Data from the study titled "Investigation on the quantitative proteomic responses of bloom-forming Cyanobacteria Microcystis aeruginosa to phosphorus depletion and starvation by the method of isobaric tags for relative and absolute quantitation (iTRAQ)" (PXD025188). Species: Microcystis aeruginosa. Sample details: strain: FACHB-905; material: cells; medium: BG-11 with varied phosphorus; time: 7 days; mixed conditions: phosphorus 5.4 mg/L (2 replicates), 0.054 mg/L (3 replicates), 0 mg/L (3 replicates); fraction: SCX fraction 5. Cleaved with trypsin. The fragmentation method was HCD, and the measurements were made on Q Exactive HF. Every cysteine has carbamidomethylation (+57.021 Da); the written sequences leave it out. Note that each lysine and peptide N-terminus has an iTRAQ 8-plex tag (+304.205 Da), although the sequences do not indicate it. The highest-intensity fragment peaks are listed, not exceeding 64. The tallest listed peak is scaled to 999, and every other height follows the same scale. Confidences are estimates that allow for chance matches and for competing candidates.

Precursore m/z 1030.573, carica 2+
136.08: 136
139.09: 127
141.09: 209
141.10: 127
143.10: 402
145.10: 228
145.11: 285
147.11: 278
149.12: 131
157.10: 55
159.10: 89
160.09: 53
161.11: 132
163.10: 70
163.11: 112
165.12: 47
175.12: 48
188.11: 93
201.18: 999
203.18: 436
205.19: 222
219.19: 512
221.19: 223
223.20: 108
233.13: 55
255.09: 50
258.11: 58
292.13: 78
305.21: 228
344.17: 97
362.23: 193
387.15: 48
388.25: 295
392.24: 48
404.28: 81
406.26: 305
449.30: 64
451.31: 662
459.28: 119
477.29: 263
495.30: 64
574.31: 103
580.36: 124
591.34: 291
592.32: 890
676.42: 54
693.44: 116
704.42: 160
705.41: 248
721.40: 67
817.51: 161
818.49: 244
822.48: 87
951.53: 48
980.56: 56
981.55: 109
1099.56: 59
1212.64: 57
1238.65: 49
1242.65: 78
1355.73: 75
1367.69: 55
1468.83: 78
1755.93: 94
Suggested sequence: TAN[Deamidated]ILYQEELEK
Reliability: 0.99
Lower-ranked matches: none close
PTMs: deamidation on N3
Elemental formula: C78[13C]14H150N20[15N]2O30
Monoisotopic mass: 2059.1299 Da
Share of listed intensity explained: 38%
Bond coverage: 11 of 11
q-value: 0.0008
Residues the ladder does not order: none
Assigned peaks:
136.08: 136 Y immonium
139.09: 127 none
141.09: 209 none
141.10: 127 none
143.10: 402 none
145.10: 228 none
145.11: 285 none
147.11: 278 none
149.12: 131 none
157.10: 55 none
159.10: 89 none
160.09: 53 none
161.11: 132 none
163.10: 70 none
163.11: 112 none
165.12: 47 none
175.12: 48 none
188.11: 93 none
201.18: 999 none
203.18: 436 none
205.19: 222 none
219.19: 512 none
221.19: 223 none
223.20: 108 none
233.13: 55 none
255.09: 50 none
258.11: 58 none
292.13: 78 none
305.21: 228 cleaved tag
344.17: 97 none
362.23: 193 none
387.15: 48 int QEE
388.25: 295 none
392.24: 48 none
404.28: 81 none
406.26: 305 b(1)+
449.30: 64 a(2)+
451.31: 662 y(1)+
459.28: 119 b(2)-H2O+
477.29: 263 b(2)+
495.30: 64 none
574.31: 103 b(3)-H2O+
580.36: 124 y(2)+
591.34: 291 none
592.32: 890 b(3)+
676.42: 54 y(3)-NH3+
693.44: 116 y(3)+
704.42: 160 none
705.41: 248 b(4)+
721.40: 67 none
817.51: 161 none
818.49: 244 b(5)+
822.48: 87 y(4)+
951.53: 48 y(5)+
980.56: 56 none
981.55: 109 b(6)+
1099.56: 59 none
1212.64: 57 none
1238.65: 49 b(8)+
1242.65: 78 y(7)+
1355.73: 75 y(8)+
1367.69: 55 b(9)+
1468.83: 78 y(9)+
1755.93: 94 none